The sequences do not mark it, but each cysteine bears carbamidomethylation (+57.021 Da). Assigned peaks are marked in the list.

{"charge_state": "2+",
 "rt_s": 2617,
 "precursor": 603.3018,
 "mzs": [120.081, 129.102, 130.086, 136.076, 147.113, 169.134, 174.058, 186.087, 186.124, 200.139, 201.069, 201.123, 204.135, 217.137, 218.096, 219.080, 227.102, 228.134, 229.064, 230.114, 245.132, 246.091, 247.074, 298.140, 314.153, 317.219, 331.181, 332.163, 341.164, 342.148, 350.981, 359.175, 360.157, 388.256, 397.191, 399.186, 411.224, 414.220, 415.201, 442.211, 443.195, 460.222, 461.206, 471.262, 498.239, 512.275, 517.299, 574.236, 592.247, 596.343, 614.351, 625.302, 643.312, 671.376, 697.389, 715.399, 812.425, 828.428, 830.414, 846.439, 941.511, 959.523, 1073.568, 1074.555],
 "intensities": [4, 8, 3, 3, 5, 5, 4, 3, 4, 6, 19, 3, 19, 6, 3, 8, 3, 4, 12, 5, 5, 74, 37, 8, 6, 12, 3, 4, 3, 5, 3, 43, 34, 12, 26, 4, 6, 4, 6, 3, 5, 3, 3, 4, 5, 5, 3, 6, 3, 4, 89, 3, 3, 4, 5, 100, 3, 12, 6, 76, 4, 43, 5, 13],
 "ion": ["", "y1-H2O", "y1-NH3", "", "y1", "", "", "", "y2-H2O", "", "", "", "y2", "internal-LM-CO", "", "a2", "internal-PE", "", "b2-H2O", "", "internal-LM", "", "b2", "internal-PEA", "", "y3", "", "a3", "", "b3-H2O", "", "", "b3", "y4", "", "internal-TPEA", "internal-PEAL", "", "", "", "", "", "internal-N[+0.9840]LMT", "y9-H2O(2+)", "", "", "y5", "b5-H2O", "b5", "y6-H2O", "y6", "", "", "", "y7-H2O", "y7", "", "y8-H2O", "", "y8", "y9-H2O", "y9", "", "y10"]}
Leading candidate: MN[+0.9840]LMTPEALGK
Posterior probability: 0.85
Lower-ranked matches: MNLMTPEALGK isolated at M+1, 0.15
Either deamidation, or the instrument picked a heavier isotope.
Mods: deamidation on N2
Molecular formula: C51H88N12O17S2
Monoisotopic mass: 1204.5832 Da
Share of listed intensity explained: 68%
Protein: Exocyst complex component 8 (EXOC8, Q8IYI6)
Species: Homo sapiens
Neutral mass: 1204.589 Da
Residues the ladder does not order: none

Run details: Species sampled: Homo sapiens. Proteolysis was carried out with trypsin. Fragmented by HCD.